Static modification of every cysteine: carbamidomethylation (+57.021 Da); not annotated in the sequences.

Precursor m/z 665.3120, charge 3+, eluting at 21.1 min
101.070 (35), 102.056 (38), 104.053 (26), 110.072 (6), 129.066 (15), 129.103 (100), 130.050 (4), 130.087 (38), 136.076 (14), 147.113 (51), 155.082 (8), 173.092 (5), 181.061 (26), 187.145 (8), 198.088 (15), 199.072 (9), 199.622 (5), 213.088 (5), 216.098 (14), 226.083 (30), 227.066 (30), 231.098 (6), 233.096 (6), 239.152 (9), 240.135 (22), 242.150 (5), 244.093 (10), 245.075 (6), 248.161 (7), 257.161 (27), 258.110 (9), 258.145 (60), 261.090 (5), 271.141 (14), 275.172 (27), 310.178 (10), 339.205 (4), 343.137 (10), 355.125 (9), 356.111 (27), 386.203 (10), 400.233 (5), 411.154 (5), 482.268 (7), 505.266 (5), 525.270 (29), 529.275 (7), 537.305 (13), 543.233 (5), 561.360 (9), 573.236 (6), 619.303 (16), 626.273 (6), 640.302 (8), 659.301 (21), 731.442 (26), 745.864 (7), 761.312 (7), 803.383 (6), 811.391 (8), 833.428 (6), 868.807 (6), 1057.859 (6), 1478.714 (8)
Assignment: QDEMEDRKETLNTEQK
Assignment confidence: near certain
Mods: none | Formula: C79H132N24O34S | Calculated monoisotopic mass: 1992.9058 Da | Error: +4.2 ppm | Bonds covered: 8 of 15 | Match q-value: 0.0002 | Source protein: Uncharacterized protein (HMPREF9195_01359, A0AA87TGH2) | Precursor neutral mass: 1992.914 Da
Assigned peaks: {"147.11": "y1", "275.17": "y2", "505.27": "y4", "619.30": "y5", "833.43": "y7", "745.86": "y12^2", "811.39": "y13^2", "244.09": "b2", "129.10": "y1-18", "130.09": "y1-17", "257.16": "y2-18", "258.15": "y2-17", "386.20": "y3-18", "226.08": "b2-18", "227.07": "b2-17", "355.13": "b3-18", "356.11": "b3-17", "101.07": "a1", "216.10": "a2", "659.30": "precursor-18^3", "213.09": "ET-18 internal", "231.10": "ET internal", "233.10": "EM-28 internal", "245.08": "DE internal", "258.11": "EQ internal", "261.09": "EM internal", "400.23": "DRK internal", "529.28": "EDRK internal", "102.06": "imm. E", "104.05": "imm. M"}

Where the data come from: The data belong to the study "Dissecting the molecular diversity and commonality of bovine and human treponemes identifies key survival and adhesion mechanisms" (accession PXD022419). Digestion enzyme: trypsin. Spectra from Q Exactive.